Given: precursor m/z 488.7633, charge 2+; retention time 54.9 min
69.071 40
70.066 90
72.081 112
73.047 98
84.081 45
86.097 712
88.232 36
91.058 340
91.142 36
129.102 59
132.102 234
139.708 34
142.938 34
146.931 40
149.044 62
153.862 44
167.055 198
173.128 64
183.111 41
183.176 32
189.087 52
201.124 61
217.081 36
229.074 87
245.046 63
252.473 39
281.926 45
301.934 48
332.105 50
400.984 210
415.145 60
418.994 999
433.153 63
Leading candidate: SEDTVISIL
Reliability: probable, 90%
Calculated monoisotopic mass: 975.5124 Da; Share of listed intensity explained: 32%; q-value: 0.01; Protein: Catenin delta-1 (CTNND1, O60716); Protein positions: 771-779; Organism: Homo sapiens
Labelled peaks:
mz,ion
132.102,y1+
217.081,b2+
332.105,b3+
433.153,b4+
415.145,b4-H2O+
189.087,a2+
72.081,Imm-V
86.097,Imm-L/I

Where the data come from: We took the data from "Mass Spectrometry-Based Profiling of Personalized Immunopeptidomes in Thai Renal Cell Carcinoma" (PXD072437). The sample derives from Homo sapiens. Recorded for this sample: material: kidney tumour tissue; clinical group: renal cell carcinoma; extract: HLA class I immunopeptides (W6/32 immunoprecipitation); fraction: 7. Prep note: protease digestion skipped. MS/MS acquired on Q Exactive HF.